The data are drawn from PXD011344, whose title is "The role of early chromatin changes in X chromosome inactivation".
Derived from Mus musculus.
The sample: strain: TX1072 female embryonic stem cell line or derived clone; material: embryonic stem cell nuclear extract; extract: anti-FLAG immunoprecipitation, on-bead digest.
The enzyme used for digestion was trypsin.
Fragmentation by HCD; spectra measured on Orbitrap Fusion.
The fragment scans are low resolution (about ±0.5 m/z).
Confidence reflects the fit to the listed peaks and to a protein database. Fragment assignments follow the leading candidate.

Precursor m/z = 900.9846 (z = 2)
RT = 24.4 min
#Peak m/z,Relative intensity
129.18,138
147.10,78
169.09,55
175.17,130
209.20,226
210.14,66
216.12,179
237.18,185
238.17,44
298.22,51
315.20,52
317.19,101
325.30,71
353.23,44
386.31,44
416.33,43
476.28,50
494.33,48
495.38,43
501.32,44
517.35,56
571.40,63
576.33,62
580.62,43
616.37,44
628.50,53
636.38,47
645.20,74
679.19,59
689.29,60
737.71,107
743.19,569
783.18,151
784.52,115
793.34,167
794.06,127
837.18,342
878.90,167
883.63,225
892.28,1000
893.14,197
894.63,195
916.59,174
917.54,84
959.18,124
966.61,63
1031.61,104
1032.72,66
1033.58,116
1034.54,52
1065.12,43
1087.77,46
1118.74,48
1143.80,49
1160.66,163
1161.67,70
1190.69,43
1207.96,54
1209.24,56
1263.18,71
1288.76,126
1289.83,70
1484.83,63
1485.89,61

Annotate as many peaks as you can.
* 147.10 = y1 +K
* 517.35 = y4 +RIT
* 616.37 = y5 +V
* 916.59 = y7 +WN
* 1031.61 = y8 +D
* 1160.66 = y9 +E
* 1288.76 = y10 +K
* 1484.83 = y12 +PV
* 743.19 = y12^2
* 793.34 = y13^2 +T
* 216.12 = b2 +TN
* 317.19 = b3 +T
* 129.18 = y1-18
* 784.52 = y13-18^2
* 386.31 = a4
* 892.28 = precursor-18^2
* 917.54 = y7 isotope
* 1032.72 = y8 isotope
* 1161.67 = y9 isotope
* 1289.83 = y10 isotope
* 1485.89 = y12 isotope

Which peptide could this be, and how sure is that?
TNTPVKEDWNVRITK (99%)

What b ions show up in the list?
b2 and b3.

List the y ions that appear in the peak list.
y1, y4, y5, y7, y8, y9, y10, y12 and y13.

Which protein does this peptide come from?
General transcription factor II-I (Gtf2i, Q9ESZ8), residues 556 to 570.

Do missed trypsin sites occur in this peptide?
The number of missed sites is 2: after K6 and R12.